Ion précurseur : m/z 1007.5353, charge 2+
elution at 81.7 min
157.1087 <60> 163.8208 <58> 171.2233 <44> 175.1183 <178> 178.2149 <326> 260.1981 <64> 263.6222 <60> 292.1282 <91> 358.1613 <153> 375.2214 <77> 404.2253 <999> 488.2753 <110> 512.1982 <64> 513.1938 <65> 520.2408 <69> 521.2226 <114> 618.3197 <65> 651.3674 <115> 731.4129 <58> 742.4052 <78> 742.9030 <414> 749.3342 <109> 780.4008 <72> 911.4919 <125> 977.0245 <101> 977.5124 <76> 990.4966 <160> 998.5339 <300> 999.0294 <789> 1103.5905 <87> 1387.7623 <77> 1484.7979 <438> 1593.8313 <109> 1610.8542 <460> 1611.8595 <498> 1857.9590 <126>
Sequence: RPTELLSNPQFIVDGATR
Estimated confidence: 0.90
Not ruled out: none in contention
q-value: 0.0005
From protein: Calpain-1 catalytic subunit (CAPN1, P07384)
Observed mass: 2013.056 Da
Assigned peaks: {"y1": 175.1183, "y4": 404.2253, "y6": 618.3197, "y7": 731.4129, "y10": 1103.5905, "y17": 1857.9590, "b8": 911.4919, "b14": 1610.8542, "y1-H2O": 157.1087, "b14-NH3": 1593.8313, "precursor-H2O++": 998.5339, "precursor-NH3++": 999.0294, "b14 isotope": 1611.8595}

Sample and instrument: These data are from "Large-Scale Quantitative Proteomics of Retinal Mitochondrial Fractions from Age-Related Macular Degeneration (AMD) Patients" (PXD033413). The sample was taken from Homo sapiens. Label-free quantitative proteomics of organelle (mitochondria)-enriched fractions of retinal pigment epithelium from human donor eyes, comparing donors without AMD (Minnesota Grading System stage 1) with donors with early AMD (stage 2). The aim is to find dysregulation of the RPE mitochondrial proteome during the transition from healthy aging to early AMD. Conditions of this sample: material: retinal pigment epithelium, organelle-enriched fraction; clinical group: early AMD (Minnesota Grading System stage 2). The proteins were cleaved with trypsin. Instrument: Orbitrap Fusion Lumos.